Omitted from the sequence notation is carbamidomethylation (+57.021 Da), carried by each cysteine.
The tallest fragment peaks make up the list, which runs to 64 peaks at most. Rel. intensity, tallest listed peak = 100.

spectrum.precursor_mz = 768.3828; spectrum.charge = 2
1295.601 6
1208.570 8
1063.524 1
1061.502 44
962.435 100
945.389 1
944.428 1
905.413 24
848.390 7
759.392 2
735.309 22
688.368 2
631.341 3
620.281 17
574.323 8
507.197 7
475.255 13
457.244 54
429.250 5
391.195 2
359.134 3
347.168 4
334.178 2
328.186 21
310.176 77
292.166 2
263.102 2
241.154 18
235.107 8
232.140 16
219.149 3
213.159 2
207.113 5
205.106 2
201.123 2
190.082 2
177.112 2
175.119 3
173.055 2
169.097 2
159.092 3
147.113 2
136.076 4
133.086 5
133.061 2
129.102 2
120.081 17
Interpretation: [Formyl]-IVSFVGGIDLCDGR
Conf.: 45%
Could also be: [Formyl]-IVSFVGGLDLCDGR, 45%
Precursor neutral mass: 1534.751 Da
Peak assignments, assuming the first: imm F at 120.08, int(DG) at 173.06, y1 at 175.12, int(SF-28) at 207.11, a2 at 213.16, y2 at 232.14, int(SF) at 235.11, b2 at 241.15, b3-18 at 310.18, b3 at 328.19, int(VSF) at 334.18, y3 at 347.17, int(SFVG) at 391.20, b4-18 at 457.24, b4 at 475.26, y4 at 507.20, b5 at 574.32, y5 at 620.28, b6 at 631.34, b7 at 688.37, y6 at 735.31, y7 at 848.39, y8 at 905.41, y9-18 at 944.43, y9 at 962.44, y10 at 1061.50, y11 at 1208.57, y12 at 1295.60

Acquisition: Organism(s): Arabidopsis thaliana. Recorded for this sample: strain: Col-0; material: root; treatment: biotin 150 µM, 1 h; extract: streptavidin pull-down of biotinylated proteins. Enzymatic digestion was performed using trypsin. The instrument in this experiment was Q Exactive HF. Note that fragments of known charge are reported as if singly charged.